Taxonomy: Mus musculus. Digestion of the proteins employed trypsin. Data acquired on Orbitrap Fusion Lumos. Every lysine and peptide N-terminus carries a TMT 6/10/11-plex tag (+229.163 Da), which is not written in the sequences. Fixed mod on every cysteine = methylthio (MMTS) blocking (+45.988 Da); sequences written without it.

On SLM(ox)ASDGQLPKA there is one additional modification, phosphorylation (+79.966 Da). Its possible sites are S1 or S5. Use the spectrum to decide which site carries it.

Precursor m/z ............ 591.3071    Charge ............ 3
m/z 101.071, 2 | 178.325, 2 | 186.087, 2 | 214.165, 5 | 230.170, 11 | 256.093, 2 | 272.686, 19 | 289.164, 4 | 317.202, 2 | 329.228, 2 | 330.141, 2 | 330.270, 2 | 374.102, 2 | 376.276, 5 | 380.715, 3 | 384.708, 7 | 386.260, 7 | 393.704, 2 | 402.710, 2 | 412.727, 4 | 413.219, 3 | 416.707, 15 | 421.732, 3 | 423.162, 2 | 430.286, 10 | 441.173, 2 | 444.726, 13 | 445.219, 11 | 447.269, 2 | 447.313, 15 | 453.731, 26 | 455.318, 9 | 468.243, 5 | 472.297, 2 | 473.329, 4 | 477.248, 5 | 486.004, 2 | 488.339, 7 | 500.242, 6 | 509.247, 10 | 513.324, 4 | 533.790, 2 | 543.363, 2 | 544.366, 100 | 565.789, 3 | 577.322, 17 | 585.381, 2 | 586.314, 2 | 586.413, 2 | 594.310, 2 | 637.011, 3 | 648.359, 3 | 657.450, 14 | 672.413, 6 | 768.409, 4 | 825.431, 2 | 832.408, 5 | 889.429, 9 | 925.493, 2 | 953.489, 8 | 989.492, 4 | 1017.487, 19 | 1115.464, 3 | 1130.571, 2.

b1 at 317.202, b3 at 577.322 and b4 at 648.359: consistent with S5, not with S1. The location is S5: SLM(ox)AS(ph)DGQLPKA.

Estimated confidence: 99%
What each peak is: 101.071 (imm Q) | 186.087 (internal GQ) | 230.170 (intact tag) | 272.686 (y3²⁺) | 317.202 (b1) | 329.228 (y4²⁺) | 430.286 (b2) | 447.313 (y2) | 455.318 (internal PK) | 513.324 (b3-CH4SO) | 544.366 (y3) | 577.322 (b3) | 648.359 (b4) | 657.450 (y4) | 832.408 (b6-H3PO4) | 889.429 (b7-H3PO4) | 1017.487 (b8-H3PO4) | 1115.464 (b8) | 1130.571 (b9-H3PO4)